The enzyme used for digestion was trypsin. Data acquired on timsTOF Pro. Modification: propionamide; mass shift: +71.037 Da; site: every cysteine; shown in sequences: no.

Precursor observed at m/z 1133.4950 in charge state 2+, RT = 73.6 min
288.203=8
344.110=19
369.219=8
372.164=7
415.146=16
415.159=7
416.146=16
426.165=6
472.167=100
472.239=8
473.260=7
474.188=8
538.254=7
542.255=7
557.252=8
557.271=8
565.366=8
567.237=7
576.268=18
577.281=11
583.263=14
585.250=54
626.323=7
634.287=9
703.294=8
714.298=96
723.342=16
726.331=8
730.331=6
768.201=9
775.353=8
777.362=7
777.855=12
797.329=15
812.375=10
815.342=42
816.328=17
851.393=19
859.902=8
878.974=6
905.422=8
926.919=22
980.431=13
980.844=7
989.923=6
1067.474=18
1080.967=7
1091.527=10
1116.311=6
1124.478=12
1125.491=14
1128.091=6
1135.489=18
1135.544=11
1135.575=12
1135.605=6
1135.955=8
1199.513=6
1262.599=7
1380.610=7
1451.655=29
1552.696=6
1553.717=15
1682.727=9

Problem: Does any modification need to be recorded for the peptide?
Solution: Yes, the following: acetylation on the N-terminus.

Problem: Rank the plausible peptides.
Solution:
- [+42.0106]-ADDAGLETPLCSEQFGSGEAR: 0.99

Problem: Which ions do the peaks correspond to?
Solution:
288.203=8 unknown
344.110=19 b3
369.219=8 unknown
372.164=7 unknown
415.146=16 b4
415.159=7 unknown
416.146=16 unknown
426.165=6 unknown
472.167=100 b5
472.239=8 unknown
473.260=7 unknown
474.188=8 unknown
538.254=7 unknown
542.255=7 unknown
557.252=8 a6
557.271=8 unknown
565.366=8 unknown
567.237=7 b6-H2O
576.268=18 y6
577.281=11 unknown
583.263=14 unknown
585.250=54 b6
626.323=7 unknown
634.287=9 unknown
703.294=8 unknown
714.298=96 b7
723.342=16 y7
726.331=8 y13++
730.331=6 unknown
768.201=9 unknown
775.353=8 unknown
777.362=7 unknown
777.855=12 unknown
797.329=15 b8-H2O
812.375=10 unknown
815.342=42 b8
816.328=17 unknown
851.393=19 y8
859.902=8 unknown
878.974=6 unknown
905.422=8 unknown
926.919=22 unknown
980.431=13 y9
980.844=7 unknown
989.923=6 unknown
1067.474=18 y10
1080.967=7 unknown
1091.527=10 unknown
1116.311=6 unknown
1124.478=12 precursor-H2O++
1125.491=14 unknown
1128.091=6 unknown
1135.489=18 unknown
1135.544=11 unknown
1135.575=12 unknown
1135.605=6 unknown
1135.955=8 unknown
1199.513=6 b11
1262.599=7 unknown
1380.610=7 unknown
1451.655=29 y13
1552.696=6 y14
1553.717=15 unknown
1682.727=9 unknown

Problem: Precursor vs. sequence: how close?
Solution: Against the calculated m/z of 1133.5001, the error is -4.5 ppm.

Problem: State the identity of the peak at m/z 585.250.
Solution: The m/z 585.250 peak is b6, meaning the first 6 residues (ADDAGL), charge 1+.

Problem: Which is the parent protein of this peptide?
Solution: RUS family member 1 (RUSF1, Q96GQ5), residues 2 to 22.

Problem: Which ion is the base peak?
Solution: mz=472.167; ion=b5; description=the first 5 residues (ADDAG), charge 1+